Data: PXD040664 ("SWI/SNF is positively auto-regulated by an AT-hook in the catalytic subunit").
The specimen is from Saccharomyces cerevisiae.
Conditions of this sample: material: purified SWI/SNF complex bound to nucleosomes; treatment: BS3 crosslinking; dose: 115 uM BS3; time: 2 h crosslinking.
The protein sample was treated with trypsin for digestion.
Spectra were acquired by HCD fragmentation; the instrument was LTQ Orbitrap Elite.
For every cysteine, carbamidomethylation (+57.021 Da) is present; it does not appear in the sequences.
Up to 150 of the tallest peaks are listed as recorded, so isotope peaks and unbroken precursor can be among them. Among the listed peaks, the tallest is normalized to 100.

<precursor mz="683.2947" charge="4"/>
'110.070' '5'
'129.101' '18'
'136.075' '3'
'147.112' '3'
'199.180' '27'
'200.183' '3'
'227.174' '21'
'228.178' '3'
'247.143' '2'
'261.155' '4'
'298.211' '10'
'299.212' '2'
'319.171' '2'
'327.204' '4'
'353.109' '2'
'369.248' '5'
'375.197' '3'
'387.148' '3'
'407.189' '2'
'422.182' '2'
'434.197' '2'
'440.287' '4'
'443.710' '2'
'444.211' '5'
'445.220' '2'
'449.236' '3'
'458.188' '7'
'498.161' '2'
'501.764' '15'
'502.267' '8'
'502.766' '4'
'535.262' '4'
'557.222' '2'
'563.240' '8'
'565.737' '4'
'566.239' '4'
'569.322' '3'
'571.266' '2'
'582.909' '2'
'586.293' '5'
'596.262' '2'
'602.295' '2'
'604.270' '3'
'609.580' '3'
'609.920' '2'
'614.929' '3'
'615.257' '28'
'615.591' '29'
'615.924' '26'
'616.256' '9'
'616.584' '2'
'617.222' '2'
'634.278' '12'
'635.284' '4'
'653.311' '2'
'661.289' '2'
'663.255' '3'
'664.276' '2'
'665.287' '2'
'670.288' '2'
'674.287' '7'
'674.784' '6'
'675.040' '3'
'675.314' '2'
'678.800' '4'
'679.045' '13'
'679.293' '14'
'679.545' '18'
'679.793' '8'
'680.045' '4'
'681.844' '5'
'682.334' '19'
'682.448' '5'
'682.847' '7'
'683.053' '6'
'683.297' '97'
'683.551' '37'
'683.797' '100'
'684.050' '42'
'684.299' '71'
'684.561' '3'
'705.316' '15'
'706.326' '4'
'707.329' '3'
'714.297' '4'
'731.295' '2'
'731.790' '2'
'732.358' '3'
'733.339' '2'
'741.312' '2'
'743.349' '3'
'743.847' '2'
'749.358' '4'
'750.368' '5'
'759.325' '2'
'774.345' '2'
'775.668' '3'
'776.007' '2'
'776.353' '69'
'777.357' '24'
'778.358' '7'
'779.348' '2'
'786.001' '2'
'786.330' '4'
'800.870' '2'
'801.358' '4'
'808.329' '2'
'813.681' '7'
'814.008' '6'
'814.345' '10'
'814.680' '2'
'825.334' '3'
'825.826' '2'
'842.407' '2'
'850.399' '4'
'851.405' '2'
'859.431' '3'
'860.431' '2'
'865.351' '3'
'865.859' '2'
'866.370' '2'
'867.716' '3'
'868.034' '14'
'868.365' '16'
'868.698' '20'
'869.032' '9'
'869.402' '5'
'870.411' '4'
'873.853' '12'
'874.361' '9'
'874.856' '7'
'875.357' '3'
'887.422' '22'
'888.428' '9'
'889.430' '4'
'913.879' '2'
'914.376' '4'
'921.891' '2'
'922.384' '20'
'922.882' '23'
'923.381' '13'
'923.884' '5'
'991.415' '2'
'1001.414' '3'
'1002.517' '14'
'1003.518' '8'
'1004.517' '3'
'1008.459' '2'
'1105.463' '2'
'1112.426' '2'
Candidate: KYDEITHPPSTTDDEN[Ammonia-loss]GDKNDNGGK (medium)
Observed mass: 2729.150 Da
Fragment ions:
immonium H	110.07
y1-H2O	129.10
immonium Y	136.08
y1	147.11
y3	261.16
y4	375.20
b3	407.19
y9-H2O++	443.71
b7++	444.21
y11-NH3++	557.22
y11++	565.74
y11++ iso1	566.24
y17+++	582.91
y6	604.27
y18+++	615.26
y18+++ iso1	615.59
y18+++ iso2	615.92
y18+++ iso3	616.26
prec-H2O++++	678.80
prec-NH3++++	679.05
prec-NH3++++ iso1	679.29
prec-NH3++++ iso2	679.55
prec-NH3++++ iso3	679.79
prec++++	683.30
prec++++ iso1	683.55
prec++++ iso2	683.80
prec++++ iso3	684.05
y14++	731.30
y7	732.36
b6-NH3	733.34
b13++	743.35
b13++ iso1	743.85
b6	750.37
b21+++	786.00
b21+++ iso1	786.33
b14++	800.87
y23+++	813.68
y16++	825.33
a7	859.43
a7 iso1	860.43
y17-NH3++	865.35
y17-NH3++ iso1	865.86
y24+++	868.03
y24+++ iso1	868.37
y24+++ iso2	868.70
y24+++ iso3	869.03
b7-H2O	869.40
b7-H2O iso1	870.41
y17++	873.85
y17++ iso1	874.36
y17++ iso2	874.86
y17++ iso3	875.36
b7	887.42
b7 iso1	888.43
b7 iso2	889.43
b16++	913.88
b16++ iso1	914.38
y18++	922.38
y18++ iso1	922.88
y18++ iso2	923.38
y18++ iso3	923.88
b18-NH3++	991.42
y10	1001.41